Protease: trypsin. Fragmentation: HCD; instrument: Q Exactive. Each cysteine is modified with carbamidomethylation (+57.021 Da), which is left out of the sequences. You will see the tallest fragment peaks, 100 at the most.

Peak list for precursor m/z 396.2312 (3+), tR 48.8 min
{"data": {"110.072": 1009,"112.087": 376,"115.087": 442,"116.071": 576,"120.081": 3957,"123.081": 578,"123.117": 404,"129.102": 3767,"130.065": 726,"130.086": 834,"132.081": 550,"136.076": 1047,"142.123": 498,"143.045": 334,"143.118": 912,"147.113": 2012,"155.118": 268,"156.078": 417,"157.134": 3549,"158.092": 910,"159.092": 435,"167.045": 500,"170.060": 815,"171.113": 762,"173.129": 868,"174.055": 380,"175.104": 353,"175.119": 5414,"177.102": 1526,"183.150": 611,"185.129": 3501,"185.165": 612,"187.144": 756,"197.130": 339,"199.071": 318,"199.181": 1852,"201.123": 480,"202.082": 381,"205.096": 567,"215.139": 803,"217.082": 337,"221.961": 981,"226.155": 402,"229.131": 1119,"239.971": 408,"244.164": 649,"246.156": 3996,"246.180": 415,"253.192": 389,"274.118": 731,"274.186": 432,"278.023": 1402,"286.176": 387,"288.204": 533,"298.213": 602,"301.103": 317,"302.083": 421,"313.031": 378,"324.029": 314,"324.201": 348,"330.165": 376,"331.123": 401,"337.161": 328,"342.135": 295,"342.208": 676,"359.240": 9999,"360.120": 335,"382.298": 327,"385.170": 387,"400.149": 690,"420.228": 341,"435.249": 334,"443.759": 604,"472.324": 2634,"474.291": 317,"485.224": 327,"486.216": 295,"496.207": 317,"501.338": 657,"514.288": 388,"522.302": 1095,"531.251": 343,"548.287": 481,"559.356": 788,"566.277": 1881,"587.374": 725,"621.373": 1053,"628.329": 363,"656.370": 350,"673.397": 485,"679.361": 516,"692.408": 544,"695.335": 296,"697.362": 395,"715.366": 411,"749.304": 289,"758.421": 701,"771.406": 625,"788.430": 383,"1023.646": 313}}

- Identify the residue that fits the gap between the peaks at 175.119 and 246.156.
  Taking the difference yields 71.037, in agreement with alanine (A), residue mass 71.037.

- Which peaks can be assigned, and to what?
  175.119: y_1 +R
246.156: y_2 +A
359.240: y_3 +I
472.324: y_4 +L
559.356: y_5 +S
673.397: y_6 +N
788.430: y_7 +D
185.129: b_2 +IA
298.213: b_3 +L
514.288: b_5 +TD
628.329: b_6 +N
715.366: b_7 +S
158.092: y_1-NH3
229.131: y_2-NH3
656.370: y_6-NH3
771.406: y_7-NH3
157.134: a_2
173.129: int(SL-CO)
187.144: int(LT-CO)
197.130: int(LT-H2O)
199.071: int(TD-H2O)
201.123: int(SL)
202.082: int(NS)
215.139: int(LT)
217.082: int(TD)
286.176: int(ALT)
330.165: int(LTD)
331.123: int(TDN)
112.087: imm R-NH3

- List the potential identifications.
    IALTDNSLIAR, probability 99%

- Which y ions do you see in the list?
  y1, y2, y3, y4, y5, y6 and y7.

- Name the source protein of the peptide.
  Large ribosomal subunit protein uL30 (Rpl7, P14148), residues 189 to 199.

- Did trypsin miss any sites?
  No missed sites.